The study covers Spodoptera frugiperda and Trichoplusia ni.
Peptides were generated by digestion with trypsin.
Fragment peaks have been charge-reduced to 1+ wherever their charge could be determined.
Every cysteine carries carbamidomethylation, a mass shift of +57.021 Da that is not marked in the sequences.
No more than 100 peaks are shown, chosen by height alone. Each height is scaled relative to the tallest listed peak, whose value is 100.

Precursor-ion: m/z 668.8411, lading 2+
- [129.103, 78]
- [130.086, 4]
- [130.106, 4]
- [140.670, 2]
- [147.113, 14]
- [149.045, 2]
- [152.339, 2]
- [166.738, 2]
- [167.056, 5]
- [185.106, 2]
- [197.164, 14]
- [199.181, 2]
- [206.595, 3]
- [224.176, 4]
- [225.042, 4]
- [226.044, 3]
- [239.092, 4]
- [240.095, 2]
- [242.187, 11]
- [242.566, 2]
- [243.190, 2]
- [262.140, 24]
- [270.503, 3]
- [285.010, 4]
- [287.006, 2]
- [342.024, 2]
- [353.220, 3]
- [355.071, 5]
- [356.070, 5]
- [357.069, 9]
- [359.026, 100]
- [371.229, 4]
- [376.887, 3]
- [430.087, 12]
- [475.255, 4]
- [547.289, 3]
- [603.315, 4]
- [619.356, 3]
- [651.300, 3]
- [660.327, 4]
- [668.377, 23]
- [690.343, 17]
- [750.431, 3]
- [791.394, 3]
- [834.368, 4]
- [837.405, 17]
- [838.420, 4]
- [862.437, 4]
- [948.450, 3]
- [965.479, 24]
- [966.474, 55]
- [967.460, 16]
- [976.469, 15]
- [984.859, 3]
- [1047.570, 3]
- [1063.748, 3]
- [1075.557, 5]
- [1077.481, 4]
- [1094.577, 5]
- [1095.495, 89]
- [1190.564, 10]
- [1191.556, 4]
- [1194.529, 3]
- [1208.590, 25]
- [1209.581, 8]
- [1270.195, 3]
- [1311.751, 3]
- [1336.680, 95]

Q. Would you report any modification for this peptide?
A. None to report.

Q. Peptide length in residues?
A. Residue count: 12.

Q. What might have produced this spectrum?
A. KIEEFSGANVDK
Posterior probability: 99%
Other possibilities: none close

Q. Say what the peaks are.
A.
1336.680,p+
1095.495,y10+
129.103,y1-H2O+
1208.590,y11+
262.140,y2+
690.343,y7+
837.405,y8+
976.469,b9+
147.113,y1+
242.187,b2+
1190.564,b11+
1075.557,b10+
1077.481,y10-H2O+
371.229,b3+
862.437,b8+
660.327,p-NH3++
475.255,y4+
603.315,y6+
224.176,b2-H2O+
130.086,y1-NH3+
130.106,y1-H2O+ isotope
948.450,y9-H2O+
353.220,b3-H2O+
791.394,b7+
243.190,b2+ isotope

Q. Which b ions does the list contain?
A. b2, b3, b7, b8, b9, b10 and b11.